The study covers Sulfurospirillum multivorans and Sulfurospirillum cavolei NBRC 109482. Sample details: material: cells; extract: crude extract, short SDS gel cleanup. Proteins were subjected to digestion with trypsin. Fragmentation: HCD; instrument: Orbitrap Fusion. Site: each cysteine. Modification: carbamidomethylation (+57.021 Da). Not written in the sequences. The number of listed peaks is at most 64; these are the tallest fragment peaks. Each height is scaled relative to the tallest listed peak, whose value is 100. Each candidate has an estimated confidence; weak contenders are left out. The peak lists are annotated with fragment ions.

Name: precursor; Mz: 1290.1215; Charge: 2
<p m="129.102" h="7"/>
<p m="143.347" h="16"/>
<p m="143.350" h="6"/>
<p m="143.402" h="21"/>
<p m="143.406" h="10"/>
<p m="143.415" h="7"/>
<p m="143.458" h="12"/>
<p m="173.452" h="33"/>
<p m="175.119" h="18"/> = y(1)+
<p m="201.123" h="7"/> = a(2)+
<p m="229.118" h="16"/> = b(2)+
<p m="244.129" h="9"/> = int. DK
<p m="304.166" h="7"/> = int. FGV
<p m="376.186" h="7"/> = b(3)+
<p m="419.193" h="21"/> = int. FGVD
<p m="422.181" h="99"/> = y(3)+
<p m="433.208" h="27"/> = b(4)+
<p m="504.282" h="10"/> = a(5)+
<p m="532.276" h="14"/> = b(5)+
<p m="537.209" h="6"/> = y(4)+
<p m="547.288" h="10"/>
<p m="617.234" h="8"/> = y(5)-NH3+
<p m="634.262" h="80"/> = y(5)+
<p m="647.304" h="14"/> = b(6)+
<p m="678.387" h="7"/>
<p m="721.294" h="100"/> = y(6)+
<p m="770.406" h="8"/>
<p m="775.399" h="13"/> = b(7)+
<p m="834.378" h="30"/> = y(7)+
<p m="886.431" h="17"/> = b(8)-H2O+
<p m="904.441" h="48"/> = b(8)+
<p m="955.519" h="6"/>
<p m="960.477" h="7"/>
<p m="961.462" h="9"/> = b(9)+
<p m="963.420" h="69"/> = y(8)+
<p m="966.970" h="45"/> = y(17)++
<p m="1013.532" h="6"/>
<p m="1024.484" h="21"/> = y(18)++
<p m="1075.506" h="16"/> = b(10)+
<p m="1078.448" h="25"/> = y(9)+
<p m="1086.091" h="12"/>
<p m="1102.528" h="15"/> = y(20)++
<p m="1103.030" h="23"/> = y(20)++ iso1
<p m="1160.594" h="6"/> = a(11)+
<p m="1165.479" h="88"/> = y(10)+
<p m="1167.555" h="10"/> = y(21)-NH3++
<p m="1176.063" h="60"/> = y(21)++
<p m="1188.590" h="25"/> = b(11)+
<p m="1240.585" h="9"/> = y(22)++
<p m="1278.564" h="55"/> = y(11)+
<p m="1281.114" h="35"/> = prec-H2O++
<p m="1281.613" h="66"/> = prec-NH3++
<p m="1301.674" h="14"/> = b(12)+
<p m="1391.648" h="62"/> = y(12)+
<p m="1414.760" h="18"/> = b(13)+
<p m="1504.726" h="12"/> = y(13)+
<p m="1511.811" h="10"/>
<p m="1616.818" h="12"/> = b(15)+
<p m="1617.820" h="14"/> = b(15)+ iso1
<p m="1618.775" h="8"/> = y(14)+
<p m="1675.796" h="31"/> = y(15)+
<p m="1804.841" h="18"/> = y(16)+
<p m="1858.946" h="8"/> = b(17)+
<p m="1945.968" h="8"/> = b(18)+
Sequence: VEFGVDKEGNILLSDEISPDSCR 0.99
Formula: C109H175N29O41S | Share of listed intensity explained: 88% | Observed mass: 2578.228 Da | Residues the ladder does not order: S21-C22